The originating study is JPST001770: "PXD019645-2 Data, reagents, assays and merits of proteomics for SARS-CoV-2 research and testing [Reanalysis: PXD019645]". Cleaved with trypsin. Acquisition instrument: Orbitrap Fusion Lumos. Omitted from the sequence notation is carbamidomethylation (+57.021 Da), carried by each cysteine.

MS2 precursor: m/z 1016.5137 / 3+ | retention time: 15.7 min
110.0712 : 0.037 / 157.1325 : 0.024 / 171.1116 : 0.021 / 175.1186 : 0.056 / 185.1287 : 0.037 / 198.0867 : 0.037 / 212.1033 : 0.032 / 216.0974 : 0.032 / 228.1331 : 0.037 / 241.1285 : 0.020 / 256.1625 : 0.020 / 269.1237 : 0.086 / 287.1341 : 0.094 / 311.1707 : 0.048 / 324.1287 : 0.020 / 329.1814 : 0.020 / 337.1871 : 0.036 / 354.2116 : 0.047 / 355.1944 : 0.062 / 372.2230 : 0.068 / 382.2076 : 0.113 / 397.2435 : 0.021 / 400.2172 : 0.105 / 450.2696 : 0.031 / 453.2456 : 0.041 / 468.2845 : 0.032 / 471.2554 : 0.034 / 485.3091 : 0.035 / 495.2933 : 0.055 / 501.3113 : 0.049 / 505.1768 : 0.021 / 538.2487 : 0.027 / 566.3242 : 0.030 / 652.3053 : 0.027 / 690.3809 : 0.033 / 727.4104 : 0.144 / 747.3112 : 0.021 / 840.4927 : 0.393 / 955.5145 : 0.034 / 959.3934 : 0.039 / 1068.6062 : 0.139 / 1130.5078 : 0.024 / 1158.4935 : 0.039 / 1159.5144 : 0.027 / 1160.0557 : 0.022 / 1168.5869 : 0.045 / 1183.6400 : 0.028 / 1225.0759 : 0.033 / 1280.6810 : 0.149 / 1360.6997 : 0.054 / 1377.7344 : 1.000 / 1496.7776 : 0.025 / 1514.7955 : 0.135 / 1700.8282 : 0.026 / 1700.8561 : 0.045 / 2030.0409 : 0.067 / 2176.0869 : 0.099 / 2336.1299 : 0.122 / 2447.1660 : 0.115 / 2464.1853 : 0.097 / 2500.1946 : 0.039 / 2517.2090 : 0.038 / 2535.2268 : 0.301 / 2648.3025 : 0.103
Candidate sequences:
1. LGGTALAQCFSQLGEHPPDLDLPENLVR (prob. 0.99)
Mods: only the fixed ones
Theoretical neutral mass: 3046.5182 Da
Matched intensity: 81%
Cleavages seen: 19 of 27
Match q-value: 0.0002
Residues whose order the peaks leave open: L1-G2, F10-L13, G14-E15, P23-E24, N25-V27
Peak annotations: imm H at 110.07, internal AL-CO at 157.13, b2 at 171.11, y1 at 175.12, internal AL at 185.13, internal SQ-H2O at 198.09, internal SQ at 216.10, b3 at 228.13, internal ALA at 256.16, internal GGTA at 287.13, b4-H2O at 311.17, internal GEH at 324.13, b4 at 329.18, a5 at 372.22, b5-H2O at 382.21, b5 at 400.22, b6-H2O at 495.29, y4 at 501.31, internal PPDLD at 538.25, b7-H2O at 566.32, y6 at 727.41, y7 at 840.49, y8 at 955.51, y9 at 1068.61, y20-NH3++ at 1160.06, y10 at 1183.64, y11 at 1280.68, y12-NH3 at 1360.70, y12 at 1377.73, y13-H2O at 1496.78, y13 at 1514.80, y15 at 1700.86, y19 at 2176.09, y20 at 2336.13, y21-NH3 at 2447.17, y21 at 2464.19, y22-H2O at 2517.21, y22 at 2535.23, y23 at 2648.30